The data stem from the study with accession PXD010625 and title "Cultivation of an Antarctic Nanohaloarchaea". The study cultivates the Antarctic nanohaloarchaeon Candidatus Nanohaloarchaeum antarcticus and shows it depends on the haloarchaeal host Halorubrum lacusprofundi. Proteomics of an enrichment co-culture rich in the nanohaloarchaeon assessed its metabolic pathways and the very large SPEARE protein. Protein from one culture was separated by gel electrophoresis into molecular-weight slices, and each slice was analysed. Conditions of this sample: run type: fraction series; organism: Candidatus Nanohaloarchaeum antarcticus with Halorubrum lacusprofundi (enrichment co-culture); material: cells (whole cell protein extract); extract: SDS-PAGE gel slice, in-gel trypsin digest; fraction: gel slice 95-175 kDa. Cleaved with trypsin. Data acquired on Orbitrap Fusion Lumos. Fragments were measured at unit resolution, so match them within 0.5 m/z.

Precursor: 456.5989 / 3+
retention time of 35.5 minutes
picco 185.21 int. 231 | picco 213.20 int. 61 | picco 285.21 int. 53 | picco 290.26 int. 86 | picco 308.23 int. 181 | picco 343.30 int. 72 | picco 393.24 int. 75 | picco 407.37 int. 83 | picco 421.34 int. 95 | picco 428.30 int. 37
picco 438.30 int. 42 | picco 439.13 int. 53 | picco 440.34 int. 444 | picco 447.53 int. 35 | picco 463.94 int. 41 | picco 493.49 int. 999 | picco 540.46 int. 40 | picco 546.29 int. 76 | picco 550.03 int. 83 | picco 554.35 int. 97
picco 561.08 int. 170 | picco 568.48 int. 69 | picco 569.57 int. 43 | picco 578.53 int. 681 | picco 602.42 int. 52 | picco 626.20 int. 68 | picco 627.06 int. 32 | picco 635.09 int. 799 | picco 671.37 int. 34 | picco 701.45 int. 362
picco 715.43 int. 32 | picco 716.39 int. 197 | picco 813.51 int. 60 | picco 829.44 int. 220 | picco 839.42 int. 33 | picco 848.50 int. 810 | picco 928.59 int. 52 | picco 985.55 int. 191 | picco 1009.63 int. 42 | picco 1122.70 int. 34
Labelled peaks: y3 +PVK (343.30); y4 +P (440.34); y5 +N (554.35); y6 +F (701.45); y7 +F (848.50); y8 +H (985.55); y8++ (493.49); y9++ +L (550.03); y10++ +G (578.53); y11++ +L (635.09); b2 +VL (213.20); b8 (928.59); b10 +PP (1122.70); b11-H2O++ (602.42); a2 (185.21)
Sequence: VLGLHFFNPPVK (0.99)
PTMs: none
Elemental formula: C68H102N16O14
Theoretical neutral mass: 1366.7761 Da
Error: -0.9 ppm